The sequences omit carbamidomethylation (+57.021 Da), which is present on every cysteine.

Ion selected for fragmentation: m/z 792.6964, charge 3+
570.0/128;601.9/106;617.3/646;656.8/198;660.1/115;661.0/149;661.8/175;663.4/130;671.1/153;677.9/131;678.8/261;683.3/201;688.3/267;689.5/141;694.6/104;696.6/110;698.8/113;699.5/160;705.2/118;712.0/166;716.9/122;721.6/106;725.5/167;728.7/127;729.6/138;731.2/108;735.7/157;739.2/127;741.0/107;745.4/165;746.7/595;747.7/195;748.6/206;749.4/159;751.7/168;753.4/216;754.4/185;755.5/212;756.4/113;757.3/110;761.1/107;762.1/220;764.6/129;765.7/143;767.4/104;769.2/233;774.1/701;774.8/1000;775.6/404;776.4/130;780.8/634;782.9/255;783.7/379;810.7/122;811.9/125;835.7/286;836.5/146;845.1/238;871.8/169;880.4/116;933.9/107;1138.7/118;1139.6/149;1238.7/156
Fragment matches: 570.0 -> y11^2; 617.3 -> y6; 683.3 -> y13^2; 688.3 -> y7; 689.5 -> y7 isotope; 845.1 -> b16^2; 880.4 -> b17^2; 933.9 -> y18^2; 1139.6 -> b11
Peptide call: ASYSTSSNNVQVTTTM[Oxidation]APSSNGR - favoured

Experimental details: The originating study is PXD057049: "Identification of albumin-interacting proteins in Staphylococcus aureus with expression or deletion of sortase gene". This one is from Staphylococcus aureus. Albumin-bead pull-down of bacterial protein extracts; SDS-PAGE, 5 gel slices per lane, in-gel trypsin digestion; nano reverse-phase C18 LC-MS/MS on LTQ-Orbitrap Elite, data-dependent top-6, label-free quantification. The proteins underwent trypsin digestion. Fragmentation by CID; spectra measured on LTQ Orbitrap Elite. Fragment masses are of low resolution, good to about 0.5 m/z.